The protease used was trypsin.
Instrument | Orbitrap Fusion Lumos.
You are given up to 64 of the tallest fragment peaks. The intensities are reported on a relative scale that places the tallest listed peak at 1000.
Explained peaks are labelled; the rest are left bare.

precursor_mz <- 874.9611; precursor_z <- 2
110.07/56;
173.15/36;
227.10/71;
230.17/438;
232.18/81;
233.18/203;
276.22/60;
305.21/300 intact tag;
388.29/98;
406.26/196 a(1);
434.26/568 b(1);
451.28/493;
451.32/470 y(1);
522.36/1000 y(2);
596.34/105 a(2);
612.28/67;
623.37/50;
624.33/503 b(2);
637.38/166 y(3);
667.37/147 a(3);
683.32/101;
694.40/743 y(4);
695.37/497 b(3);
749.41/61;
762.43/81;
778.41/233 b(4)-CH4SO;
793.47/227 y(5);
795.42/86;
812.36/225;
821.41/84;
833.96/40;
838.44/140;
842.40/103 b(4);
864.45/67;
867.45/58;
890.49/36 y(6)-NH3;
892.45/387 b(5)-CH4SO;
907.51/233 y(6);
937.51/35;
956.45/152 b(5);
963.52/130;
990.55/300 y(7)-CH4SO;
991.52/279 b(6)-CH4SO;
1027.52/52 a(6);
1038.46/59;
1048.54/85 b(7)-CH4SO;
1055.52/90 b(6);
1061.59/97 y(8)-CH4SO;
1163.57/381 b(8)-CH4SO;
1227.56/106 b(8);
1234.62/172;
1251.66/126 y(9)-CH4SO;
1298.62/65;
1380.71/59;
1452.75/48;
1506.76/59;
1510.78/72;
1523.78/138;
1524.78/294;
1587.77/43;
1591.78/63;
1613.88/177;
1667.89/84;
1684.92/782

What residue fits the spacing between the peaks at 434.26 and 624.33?
Spacing 190.07 -> tryptophan (W) with oxidation to kynurenine, residue mass 190.07.

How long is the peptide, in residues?
10 amino acid residues.

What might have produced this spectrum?
(tmtpro)-EW(kyn)AM(ox)NVGDAK(tmtpro) (good, 90%)

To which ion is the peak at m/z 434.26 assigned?
The identity of the m/z 434.26 peak is b(1): the first residue (E), charge 1+.

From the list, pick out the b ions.
b1, b2, b3, b4, b5, b6 and b8.

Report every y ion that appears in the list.
y1, y2, y3, y4, y5 and y6.